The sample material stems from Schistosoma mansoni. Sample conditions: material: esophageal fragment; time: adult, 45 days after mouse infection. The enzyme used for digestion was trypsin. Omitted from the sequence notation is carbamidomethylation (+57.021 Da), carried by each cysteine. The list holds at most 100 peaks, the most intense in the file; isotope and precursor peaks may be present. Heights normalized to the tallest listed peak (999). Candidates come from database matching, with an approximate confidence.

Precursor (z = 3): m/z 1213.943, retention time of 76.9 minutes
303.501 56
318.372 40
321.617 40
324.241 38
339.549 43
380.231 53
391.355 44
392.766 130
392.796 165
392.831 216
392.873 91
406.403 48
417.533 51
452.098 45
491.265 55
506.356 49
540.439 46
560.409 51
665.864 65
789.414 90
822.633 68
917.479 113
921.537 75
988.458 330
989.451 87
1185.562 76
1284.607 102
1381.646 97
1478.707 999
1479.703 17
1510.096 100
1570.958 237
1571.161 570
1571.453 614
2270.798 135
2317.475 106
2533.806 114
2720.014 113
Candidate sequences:
#1 KAFDDIVQPIISSLYQQSGAPPPAQPETERDEL, 60%
#2 something unlisted, 40%
Measured neutral mass: 3638.807 Da
Labelled peaks:
| m/z | ion |
|---|---|
| 491.265 | int PPPAQ |
| 789.414 | b7 |
| 917.479 | b8 |
| 988.458 | y8 |
| 1284.607 | y11 |
| 1381.646 | y12 |
| 1478.707 | y13 |
| 1479.703 | y13 iso1 |